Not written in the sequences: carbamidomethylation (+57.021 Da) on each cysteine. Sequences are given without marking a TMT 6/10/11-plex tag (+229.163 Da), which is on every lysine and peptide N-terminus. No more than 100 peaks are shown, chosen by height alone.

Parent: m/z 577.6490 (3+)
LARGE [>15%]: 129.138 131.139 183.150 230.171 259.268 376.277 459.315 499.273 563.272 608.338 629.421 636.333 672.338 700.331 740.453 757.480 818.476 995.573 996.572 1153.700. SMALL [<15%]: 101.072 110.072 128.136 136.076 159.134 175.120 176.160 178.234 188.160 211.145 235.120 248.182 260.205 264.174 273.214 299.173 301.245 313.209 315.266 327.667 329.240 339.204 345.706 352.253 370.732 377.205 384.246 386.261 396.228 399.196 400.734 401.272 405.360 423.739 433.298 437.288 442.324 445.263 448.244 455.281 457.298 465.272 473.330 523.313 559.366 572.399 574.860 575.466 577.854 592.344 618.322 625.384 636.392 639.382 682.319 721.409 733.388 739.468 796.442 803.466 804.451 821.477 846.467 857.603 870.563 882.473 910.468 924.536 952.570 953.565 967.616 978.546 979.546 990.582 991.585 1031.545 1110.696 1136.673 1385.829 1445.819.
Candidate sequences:
  M(+15.99)ADHPIQGLM(+15.99)K [high]
Error: -0.5 ppm
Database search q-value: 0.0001
Source protein: Uncharacterized spore protein YtfJ (ytfJ, O34806)
Species: Bacillus subtilis
Observed mass: 1729.925 Da
Order not shown by the fragments: Q7-G8
Fragment annotation: imm Q (101.072), imm H (110.072), reporter ion (128.136), reporter ion (129.138), reporter ion (131.139), intact tag (230.171), y1 (376.277), b1 (377.205), b2-CH4SO (384.246), b5^2+ (399.196), b2 (448.244), y2-CH4SO (459.315), b3-CH4SO (499.273), y2 (523.313), b3 (563.272), y3-CH4SO (572.399), y4-CH4SO (629.421), b4-CH4SO (636.333), y3 (636.392), a4 (672.338), b4-H2O (682.319), b4 (700.331), b5-CH4SO (733.388), y5-CH4SO (757.480), y5-NH3 (804.451), y5 (821.477), b6-CH4SO (846.467), y6-CH4SO (870.563), a6 (882.473), b6 (910.468), y7-CH4SO (967.616), b8-CH4SO (1031.545)

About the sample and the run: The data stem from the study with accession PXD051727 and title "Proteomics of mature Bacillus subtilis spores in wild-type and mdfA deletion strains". Sample species: Bacillus subtilis PY79. The sample: strain: PY79; material: mature spores; extract: high pH reversed-phase peptide fraction; fraction: 4. Proteolysis was carried out with trypsin. Mass spectrometer used: Orbitrap Fusion.